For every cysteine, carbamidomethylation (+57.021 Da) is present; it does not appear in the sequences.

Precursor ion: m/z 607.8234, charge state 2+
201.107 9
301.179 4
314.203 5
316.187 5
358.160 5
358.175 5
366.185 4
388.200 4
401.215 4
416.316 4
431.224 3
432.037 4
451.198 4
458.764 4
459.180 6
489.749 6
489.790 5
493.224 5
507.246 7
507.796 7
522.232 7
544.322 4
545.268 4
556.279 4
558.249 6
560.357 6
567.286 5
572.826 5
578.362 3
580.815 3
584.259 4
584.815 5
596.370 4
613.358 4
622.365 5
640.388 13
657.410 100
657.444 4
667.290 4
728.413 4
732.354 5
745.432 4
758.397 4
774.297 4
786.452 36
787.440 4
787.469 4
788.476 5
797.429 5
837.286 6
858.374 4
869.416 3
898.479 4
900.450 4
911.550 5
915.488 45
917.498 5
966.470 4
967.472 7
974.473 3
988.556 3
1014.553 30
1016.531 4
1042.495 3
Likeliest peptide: AEVEEPGSLKR (0.99)
Modifications: none
Monoisotopic mass: 1213.6303 Da
Precursor error: +1.6 ppm
Explained intensity: 50%
Bonds covered: 5 of 10
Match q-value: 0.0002
Source protein: HDGF like 1 (Hdgfl1, Q2VPR5)
Location: 202-212
Taxon: Mus musculus
Measured neutral mass: 1213.632 Da
Order not fixed by the main ion series: A1-E2, G7-R11
Identified fragments:
m/z 507.796: y9²⁺
m/z 558.249: b5
m/z 560.357: y5
m/z 640.388: y6-NH3
m/z 657.410: y6
m/z 786.452: y7
m/z 898.479: y8-NH3
m/z 915.488: y8
m/z 1014.553: y9

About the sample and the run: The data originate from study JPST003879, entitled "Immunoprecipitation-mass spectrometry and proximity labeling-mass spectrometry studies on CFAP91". Taxonomy: Mus musculus. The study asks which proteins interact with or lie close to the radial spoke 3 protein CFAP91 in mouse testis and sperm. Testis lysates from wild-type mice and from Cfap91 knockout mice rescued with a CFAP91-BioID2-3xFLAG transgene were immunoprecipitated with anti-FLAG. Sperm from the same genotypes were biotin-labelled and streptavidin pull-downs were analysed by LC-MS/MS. Experimental condition: method: nanoLC-MS/MS, timsTOF Pro. Proteins were proteolysed with trypsin.